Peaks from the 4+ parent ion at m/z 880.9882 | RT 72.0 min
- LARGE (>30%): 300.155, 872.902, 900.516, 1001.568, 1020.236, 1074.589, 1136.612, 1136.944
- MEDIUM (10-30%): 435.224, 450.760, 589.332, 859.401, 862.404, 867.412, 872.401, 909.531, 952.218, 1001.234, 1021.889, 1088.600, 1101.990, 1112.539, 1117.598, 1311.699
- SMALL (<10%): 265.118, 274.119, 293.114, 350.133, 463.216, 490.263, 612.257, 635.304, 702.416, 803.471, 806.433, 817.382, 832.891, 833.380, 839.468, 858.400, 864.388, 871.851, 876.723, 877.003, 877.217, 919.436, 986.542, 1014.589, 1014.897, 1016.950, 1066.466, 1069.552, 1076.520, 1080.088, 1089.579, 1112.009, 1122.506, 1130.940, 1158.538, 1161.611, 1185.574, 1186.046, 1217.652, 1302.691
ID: LGEYGFQNALIVRYTRKVPQVSTPTLVEVSR
Certainty: fairly confident, 90%
Mods: none; Elemental formula: C159H258N44O46; Calculated mass: 3519.9202 Da; Mass error: +1.0 ppm; Precursor neutral mass: 3519.924 Da
Explained peaks: y4+ (490.26); y5+ (589.33); y6+ (702.42); y7+ (803.47); y8+ (900.52); y8++ (450.76); y9+ (1001.57); y10+ (1088.60); y24+++ (909.53); y25+++ (952.22); y26+++ (1001.23); y27+++ (1020.24); y28+++ (1074.59); y29+++ (1117.60); y30+++ (1136.61); b3+ (300.16); b4+ (463.22); b10-NH3+ (1076.52); b23-NH3++ (1302.69); a4+ (435.22); parent-NH3++++ (876.72); int. YT (265.12); int. EY (293.11); int. GEY (350.13); y30+++ isotope (1136.94)

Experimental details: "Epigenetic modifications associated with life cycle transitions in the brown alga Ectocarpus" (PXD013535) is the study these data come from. The sample derives from Ectocarpus siliculosus. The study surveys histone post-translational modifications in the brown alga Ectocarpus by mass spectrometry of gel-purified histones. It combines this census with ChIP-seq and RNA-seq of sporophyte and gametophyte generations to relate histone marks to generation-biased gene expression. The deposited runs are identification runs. Sample details: strain: Ec32; material: histones from isolated nuclei; extract: acid-extracted histones, SDS-PAGE gel band, protease digest. Protein digestion was performed with trypsin. Setup: Q Exactive HF-X, HCD.